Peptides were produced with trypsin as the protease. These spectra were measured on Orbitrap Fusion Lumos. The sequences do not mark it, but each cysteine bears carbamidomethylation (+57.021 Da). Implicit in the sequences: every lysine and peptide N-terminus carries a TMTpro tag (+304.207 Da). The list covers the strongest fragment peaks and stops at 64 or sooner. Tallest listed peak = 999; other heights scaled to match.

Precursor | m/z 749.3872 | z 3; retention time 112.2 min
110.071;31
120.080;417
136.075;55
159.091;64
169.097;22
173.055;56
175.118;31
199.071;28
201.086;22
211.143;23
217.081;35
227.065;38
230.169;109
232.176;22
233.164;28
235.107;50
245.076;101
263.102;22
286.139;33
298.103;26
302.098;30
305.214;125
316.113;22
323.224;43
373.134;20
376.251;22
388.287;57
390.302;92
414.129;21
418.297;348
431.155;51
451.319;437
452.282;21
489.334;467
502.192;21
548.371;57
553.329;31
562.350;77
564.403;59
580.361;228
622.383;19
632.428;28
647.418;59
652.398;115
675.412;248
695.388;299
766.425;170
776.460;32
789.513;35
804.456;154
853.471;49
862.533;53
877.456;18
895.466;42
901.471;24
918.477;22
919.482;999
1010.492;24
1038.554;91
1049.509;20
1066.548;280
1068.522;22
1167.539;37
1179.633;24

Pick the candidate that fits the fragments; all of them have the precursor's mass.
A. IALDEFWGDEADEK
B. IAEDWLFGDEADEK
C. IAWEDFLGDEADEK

IAWEDFLGDEADEK, choice C.

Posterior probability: 0.99
Matched peaks:
  919.482 b(5)
  489.334 b(2)
  451.319 y(1)
  120.080 Imm-F
  418.297 b(1)
  695.388 y(3)
  1066.548 b(6)
  675.412 b(3)
  580.361 y(2)
  766.425 y(4)
  804.456 b(4)
  305.214 cleaved tag
  245.076 internal ED
  390.302 a(1)
  1038.554 a(6)
  562.350 y(2)-H2O
  159.091 Imm-W
  647.418 a(3)
  173.055 internal GD
  431.155 internal WED
  235.107 internal DF-CO
  895.466 y(5)
  227.065 internal ED-H2O
  217.081 internal ED-CO
  286.139 internal LGD
  776.460 a(4)
  302.098 internal GDE
  298.103 internal DEA-H2O
  1010.492 y(6)
  901.471 b(5)-H2O
  1179.633 b(7)
  263.102 internal DF
  316.113 internal DEA
  201.086 internal EA
  502.192 internal AWED
  1049.509 y(7)-H2O
  373.134 internal GDEA
  877.456 y(5)-H2O